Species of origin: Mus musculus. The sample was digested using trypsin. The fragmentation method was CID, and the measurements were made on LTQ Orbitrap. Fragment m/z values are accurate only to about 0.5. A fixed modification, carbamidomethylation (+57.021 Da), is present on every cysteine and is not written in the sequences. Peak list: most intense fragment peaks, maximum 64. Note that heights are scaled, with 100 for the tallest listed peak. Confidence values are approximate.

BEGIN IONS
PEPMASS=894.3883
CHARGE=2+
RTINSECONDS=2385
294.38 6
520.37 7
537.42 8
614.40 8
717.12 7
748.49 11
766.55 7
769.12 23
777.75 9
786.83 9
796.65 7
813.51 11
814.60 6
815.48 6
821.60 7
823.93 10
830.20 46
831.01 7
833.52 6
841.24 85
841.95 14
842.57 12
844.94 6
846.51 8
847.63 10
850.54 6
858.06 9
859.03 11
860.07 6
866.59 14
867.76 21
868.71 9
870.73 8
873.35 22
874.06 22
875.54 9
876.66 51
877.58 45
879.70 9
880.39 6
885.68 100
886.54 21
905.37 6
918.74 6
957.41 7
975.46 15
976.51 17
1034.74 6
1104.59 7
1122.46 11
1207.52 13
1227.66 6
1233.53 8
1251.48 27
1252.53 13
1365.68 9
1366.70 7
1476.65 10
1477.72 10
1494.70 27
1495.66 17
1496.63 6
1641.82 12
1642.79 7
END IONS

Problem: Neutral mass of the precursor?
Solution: A neutral mass of 1786.762 Da follows from (m/z − 1.00728) × 2.

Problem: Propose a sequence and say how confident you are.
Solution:
#1 ESQSEREEFENEFK | confident, 99%

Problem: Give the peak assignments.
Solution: [(885.68, "parent-H2O 2+"), (830.20, "y13 2+"), (1494.70, "b12"), (1251.48, "b10"), (1495.66, "b12 M+1"), (975.46, "b8"), (1252.53, "b10 M+1"), (1641.82, "b13"), (1122.46, "b9"), (813.51, "y6"), (1477.72, "b12-NH3"), (1476.65, "b12-H2O"), (1365.68, "b11"), (786.83, "y12 2+"), (537.42, "y4"), (846.51, "b7"), (1233.53, "b10-H2O"), (614.40, "y9 2+"), (1366.70, "b11 M+1"), (1642.79, "b13 M+1"), (957.41, "b8-H2O"), (520.37, "y4-NH3"), (1104.59, "b9-H2O"), (294.38, "y2"), (814.60, "y6 M+1"), (1227.66, "y9")]

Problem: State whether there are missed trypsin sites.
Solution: The count is 1, after R6.

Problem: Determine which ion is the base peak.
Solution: The ion parent-H2O 2+ accounts for m/z 885.68: the whole peptide after loss of water.

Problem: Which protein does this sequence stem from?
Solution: Serine/threonine-protein kinase MRCK alpha (Cdc42bpa, Q3UU96), residues 749 to 762.

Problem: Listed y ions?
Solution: y2, y4, y6, y9, y12 and y13.